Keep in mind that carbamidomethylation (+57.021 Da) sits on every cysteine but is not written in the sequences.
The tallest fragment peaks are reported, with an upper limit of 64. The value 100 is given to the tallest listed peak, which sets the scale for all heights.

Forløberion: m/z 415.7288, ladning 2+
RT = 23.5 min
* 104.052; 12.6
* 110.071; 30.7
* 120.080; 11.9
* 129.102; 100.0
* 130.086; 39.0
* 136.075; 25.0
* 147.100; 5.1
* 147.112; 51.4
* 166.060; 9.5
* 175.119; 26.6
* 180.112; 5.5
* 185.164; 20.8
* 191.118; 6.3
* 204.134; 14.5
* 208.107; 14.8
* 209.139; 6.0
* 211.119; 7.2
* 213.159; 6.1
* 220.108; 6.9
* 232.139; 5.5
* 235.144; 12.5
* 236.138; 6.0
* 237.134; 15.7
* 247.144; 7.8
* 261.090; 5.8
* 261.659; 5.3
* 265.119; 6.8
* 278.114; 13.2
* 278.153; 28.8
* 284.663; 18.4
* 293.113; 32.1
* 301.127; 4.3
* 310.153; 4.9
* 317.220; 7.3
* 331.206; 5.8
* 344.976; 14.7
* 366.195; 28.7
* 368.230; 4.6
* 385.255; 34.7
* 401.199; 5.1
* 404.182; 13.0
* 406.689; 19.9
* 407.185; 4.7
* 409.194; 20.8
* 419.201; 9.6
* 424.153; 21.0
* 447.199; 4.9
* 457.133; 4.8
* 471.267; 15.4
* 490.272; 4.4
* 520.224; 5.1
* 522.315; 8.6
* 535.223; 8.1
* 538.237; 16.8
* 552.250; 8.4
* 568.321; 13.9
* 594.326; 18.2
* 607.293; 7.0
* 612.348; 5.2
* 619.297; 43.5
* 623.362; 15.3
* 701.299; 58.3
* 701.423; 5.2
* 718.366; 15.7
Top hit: VHYNIGK
Confidence in the match: almost certain, 99%
Modifications: none; Calculated mass: 829.4446 Da; Precursor error: -1.9 ppm; Protein: Protein O-mannosyl-transferase TMTC4 (TMTC4, Q5T4D3); Position in protein: 484-490; Order not shown by the fragments: Y3-N4
Fragment assignments:
* 104.052; 12.6 <unknown>
* 110.071; 30.7 <immonium H>
* 120.080; 11.9 <unknown>
* 129.102; 100.0 <y(1)-H2O>
* 130.086; 39.0 <y(1)-NH3>
* 136.075; 25.0 <immonium Y>
* 147.100; 5.1 <unknown>
* 147.112; 51.4 <y(1)>
* 166.060; 9.5 <unknown>
* 175.119; 26.6 <unknown>
* 180.112; 5.5 <unknown>
* 185.164; 20.8 <unknown>
* 191.118; 6.3 <unknown>
* 204.134; 14.5 <y(2)>
* 208.107; 14.8 <unknown>
* 209.139; 6.0 <a(2)>
* 211.119; 7.2 <unknown>
* 213.159; 6.1 <unknown>
* 220.108; 6.9 <unknown>
* 232.139; 5.5 <unknown>
* 235.144; 12.5 <unknown>
* 236.138; 6.0 <unknown>
* 237.134; 15.7 <b(2)>
* 247.144; 7.8 <unknown>
* 261.090; 5.8 <unknown>
* 261.659; 5.3 <unknown>
* 265.119; 6.8 <unknown>
* 278.114; 13.2 <unknown>
* 278.153; 28.8 <unknown>
* 284.663; 18.4 <unknown>
* 293.113; 32.1 <unknown>
* 301.127; 4.3 <unknown>
* 310.153; 4.9 <unknown>
* 317.220; 7.3 <y(3)>
* 331.206; 5.8 <unknown>
* 344.976; 14.7 <unknown>
* 366.195; 28.7 <y(6)(2+)>
* 368.230; 4.6 <unknown>
* 385.255; 34.7 <unknown>
* 401.199; 5.1 <unknown>
* 404.182; 13.0 <unknown>
* 406.689; 19.9 <unknown>
* 407.185; 4.7 <unknown>
* 409.194; 20.8 <unknown>
* 419.201; 9.6 <unknown>
* 424.153; 21.0 <unknown>
* 447.199; 4.9 <unknown>
* 457.133; 4.8 <unknown>
* 471.267; 15.4 <unknown>
* 490.272; 4.4 <unknown>
* 520.224; 5.1 <unknown>
* 522.315; 8.6 <unknown>
* 535.223; 8.1 <unknown>
* 538.237; 16.8 <unknown>
* 552.250; 8.4 <unknown>
* 568.321; 13.9 <unknown>
* 594.326; 18.2 <y(5)>
* 607.293; 7.0 <unknown>
* 612.348; 5.2 <unknown>
* 619.297; 43.5 <unknown>
* 623.362; 15.3 <unknown>
* 701.299; 58.3 <unknown>
* 701.423; 5.2 <unknown>
* 718.366; 15.7 <unknown>

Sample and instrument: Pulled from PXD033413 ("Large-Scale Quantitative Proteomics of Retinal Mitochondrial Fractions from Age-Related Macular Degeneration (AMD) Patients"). The sample was obtained from Homo sapiens. Sample conditions: material: retinal pigment epithelium, organelle-enriched fraction; clinical group: no AMD (Minnesota Grading System stage 1). For digestion, trypsin was used. The instrument was Orbitrap Fusion Lumos.